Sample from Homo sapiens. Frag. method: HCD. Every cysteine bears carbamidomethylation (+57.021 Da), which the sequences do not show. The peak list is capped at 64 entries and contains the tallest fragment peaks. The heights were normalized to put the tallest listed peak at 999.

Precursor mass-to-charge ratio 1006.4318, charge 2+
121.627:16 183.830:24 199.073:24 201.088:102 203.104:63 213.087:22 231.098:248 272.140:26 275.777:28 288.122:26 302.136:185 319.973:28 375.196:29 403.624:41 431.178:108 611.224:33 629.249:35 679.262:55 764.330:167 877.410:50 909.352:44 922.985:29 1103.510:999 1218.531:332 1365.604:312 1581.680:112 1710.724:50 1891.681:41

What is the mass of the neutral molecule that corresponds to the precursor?
Neutral mass = 2 × (m/z − 1.00728) = 2010.849 Da.

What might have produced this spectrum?
TEAESEFDPEIEMEAER (secure, 99%)

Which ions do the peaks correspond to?
375.196 y3 +AER | 764.330 y6 +EME | 877.410 y7 +I | 1103.510 y9 +PE | 1218.531 y10 +D | 1365.604 y11 +F | 1581.680 y13 +SE | 1710.724 y14 +E | 231.098 b2 +TE | 302.136 b3 +A | 431.178 b4 +E | 909.352 b8 | 213.087 b2-H2O | 629.249 b6-H2O | 203.104 a2 | 201.088 internal-EA | 288.122 internal-AES